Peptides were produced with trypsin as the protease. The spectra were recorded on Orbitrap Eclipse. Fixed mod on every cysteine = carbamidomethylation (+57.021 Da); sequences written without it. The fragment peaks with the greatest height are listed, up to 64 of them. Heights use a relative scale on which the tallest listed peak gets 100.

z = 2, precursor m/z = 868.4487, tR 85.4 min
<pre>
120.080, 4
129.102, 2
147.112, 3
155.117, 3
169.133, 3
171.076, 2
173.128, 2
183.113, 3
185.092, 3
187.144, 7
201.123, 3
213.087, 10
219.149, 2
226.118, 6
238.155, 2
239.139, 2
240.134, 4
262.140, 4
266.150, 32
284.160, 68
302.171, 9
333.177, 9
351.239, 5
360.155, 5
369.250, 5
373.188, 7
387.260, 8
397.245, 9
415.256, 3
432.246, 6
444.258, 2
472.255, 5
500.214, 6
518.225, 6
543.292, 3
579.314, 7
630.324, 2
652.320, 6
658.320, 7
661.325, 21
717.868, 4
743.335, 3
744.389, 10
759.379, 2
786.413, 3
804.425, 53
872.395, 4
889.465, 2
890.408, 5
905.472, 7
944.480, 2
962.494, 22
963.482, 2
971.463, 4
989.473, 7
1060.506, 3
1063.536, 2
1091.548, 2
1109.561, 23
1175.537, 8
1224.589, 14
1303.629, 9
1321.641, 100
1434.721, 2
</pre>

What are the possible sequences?
1) LSTLPDFGTPQFVADK	99%

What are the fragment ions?
ion	m/z
y(1)	147.11
y(2)	262.14
y(3)	333.18
y(4)	432.25
y(5)	579.31
y(7)	804.43
y(8)	905.47
y(9)	962.49
y(10)	1109.56
y(11)	1224.59
y(12)	1321.64
y(12)++	661.33
y(13)	1434.72
y(13)++	717.87
b(2)	201.12
b(3)	302.17
b(4)	415.26
y(1)-H2O	129.10
y(7)-H2O	786.41
y(9)-H2O	944.48
y(10)-H2O	1091.55
y(12)-H2O	1303.63
y(12)-H2O++	652.32
y(14)-H2O++	759.38
b(2)-H2O	183.11
b(3)-H2O	284.16
b(4)-H2O	397.25
a(2)	173.13
a(4)	387.26
internal PD-CO	185.09
internal PD	213.09
internal PQ	226.12
internal PDF	360.16
internal PQF	373.19
internal PQFV	472.26
internal PDFGT	518.23
internal PQFVA	543.29
internal PQFVAD	658.32
immonium F	120.08

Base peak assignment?
The signal at m/z 1321.641 is annotated y(12): the last 12 residues (PDFGTPQFVADK), charge 1+.

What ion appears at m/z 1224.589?
The m/z 1224.589 peak is y(11), meaning the last 11 residues (DFGTPQFVADK), charge 1+.

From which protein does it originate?
PsbP domain-containing protein 2 (KIW84_051923, A0A9D5ABA6, Pisum sativum), residues 132 to 147.

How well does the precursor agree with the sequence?
The calculated m/z comes out at 868.4487, for an error of 0.0 ppm.